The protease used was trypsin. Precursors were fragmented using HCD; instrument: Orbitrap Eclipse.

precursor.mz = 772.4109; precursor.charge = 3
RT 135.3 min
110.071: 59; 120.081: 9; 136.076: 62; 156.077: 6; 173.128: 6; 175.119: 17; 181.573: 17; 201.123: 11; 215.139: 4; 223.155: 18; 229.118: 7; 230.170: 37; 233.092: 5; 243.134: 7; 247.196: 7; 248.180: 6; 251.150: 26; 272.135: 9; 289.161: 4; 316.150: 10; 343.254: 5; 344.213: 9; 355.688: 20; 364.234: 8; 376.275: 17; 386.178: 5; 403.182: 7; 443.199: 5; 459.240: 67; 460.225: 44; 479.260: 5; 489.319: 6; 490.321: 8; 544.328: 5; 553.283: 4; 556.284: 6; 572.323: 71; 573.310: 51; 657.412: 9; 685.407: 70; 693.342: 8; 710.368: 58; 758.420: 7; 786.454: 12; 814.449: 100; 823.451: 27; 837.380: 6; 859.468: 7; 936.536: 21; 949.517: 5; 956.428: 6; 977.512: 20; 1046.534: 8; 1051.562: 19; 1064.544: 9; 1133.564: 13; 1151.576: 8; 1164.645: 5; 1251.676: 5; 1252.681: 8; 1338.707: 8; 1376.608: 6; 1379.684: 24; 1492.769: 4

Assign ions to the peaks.
110.07 [imm(H)], 136.08 [imm(Y)], 173.13 [int(SL-CO)], 175.12 [y1], 201.12 [int(SL)], 215.14 [int(LE-CO)], 223.16 [int(LH-CO)], 229.12 [int(DL)], 230.17 [cleaved tag], 243.13 [int(LE)], 251.15 [int(LH)], 272.14 [y2-NH3], 289.16 [y2], 316.15 [int(SLD)], 344.21 [b1], 355.69 [y6^2+], 364.23 [int(LLH)], 386.18 [y3-NH3], 403.18 [int(SSLD)], 443.20 [y4-NH3], 459.24 [b2], 460.23 [y4], 479.26 [int(DLLH)], 544.33 [a3], 556.28 [y5-NH3], 572.32 [b3], 573.31 [y5], 657.41 [a4], 685.41 [b4], 693.34 [y6-NH3], 710.37 [y6], 786.45 [a5], 814.45 [b5], 823.45 [y7], 936.54 [y8], 949.52 [a6], 977.51 [b6], 1046.53 [b7-H2O], 1051.56 [y9], 1064.54 [b7], 1133.56 [b8-H2O], 1151.58 [b8], 1164.65 [y10], 1251.68 [y11], 1252.68 [y11 13C], 1338.71 [y12], 1379.68 [b10], 1492.77 [b11]

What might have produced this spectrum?
[+229.1629]-NDLLEYSSLDLLHLGNNR
ID confidence: very strong, 99%
Close rivals: none close

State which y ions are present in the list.
y1, y2, y4, y5, y6, y7, y8, y9, y10, y11 and y12.